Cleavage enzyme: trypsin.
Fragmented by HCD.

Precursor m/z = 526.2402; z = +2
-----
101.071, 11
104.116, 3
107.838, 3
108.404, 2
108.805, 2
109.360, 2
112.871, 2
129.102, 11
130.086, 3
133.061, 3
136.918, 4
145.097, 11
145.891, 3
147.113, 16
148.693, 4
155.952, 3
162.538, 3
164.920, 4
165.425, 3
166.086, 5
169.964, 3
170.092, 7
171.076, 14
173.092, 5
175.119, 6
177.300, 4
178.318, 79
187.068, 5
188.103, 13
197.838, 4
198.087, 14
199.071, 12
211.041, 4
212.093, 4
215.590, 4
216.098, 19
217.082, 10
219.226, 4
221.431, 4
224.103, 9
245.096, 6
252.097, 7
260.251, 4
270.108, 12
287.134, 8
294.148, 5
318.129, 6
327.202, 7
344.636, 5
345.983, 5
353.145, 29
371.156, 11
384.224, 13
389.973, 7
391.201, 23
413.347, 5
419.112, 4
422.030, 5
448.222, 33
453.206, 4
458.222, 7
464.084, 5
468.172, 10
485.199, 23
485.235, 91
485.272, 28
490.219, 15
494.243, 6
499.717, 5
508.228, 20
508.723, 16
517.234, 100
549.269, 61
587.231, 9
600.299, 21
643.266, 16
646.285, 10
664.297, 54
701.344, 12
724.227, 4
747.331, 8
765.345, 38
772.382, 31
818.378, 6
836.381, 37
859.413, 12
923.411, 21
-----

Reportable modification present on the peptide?
Yes. What should be reported: oxidation on M9.

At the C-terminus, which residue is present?
K, that is, lysine.

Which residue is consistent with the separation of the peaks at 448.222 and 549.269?
gap=101.047; residue=threonine (T); residue mass=101.048

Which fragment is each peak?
[(147.113, "y1 +K"), (294.148, "y2 +M[+15.9949]"), (391.201, "y3 +P"), (448.222, "y4 +G"), (549.269, "y5 +T"), (664.297, "y6 +D"), (765.345, "y7 +T"), (836.381, "y8 +A"), (923.411, "y9 +S"), (216.098, "b2 +QS"), (287.134, "b3 +A"), (129.102, "y1-H2O"), (130.086, "y1-NH3"), (327.202, "y3-CH4SO"), (384.224, "y4-CH4SO"), (485.272, "y5-CH4SO"), (600.299, "y6-CH4SO"), (646.285, "y6-H2O"), (701.344, "y7-CH4SO"), (747.331, "y7-H2O"), (772.382, "y8-CH4SO"), (859.413, "y9-CH4SO"), (453.206, "y9-H2O++"), (198.087, "b2-H2O"), (199.071, "b2-NH3"), (270.108, "b3-NH3"), (371.156, "b4-NH3"), (485.199, "b5-H2O"), (587.231, "b6-NH3"), (643.266, "b7-H2O"), (101.071, "a1"), (188.103, "a2"), (494.243, "precursor-CH4SO++"), (517.234, "precursor-H2O++"), (145.097, "int. AT-CO"), (173.092, "int. AT"), (217.082, "int. TD"), (245.096, "int. PM[+15.9949]"), (318.129, "int. TDT")]

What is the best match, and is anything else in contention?
QSATDTGPM[+15.9949]K
Match probability: 0.99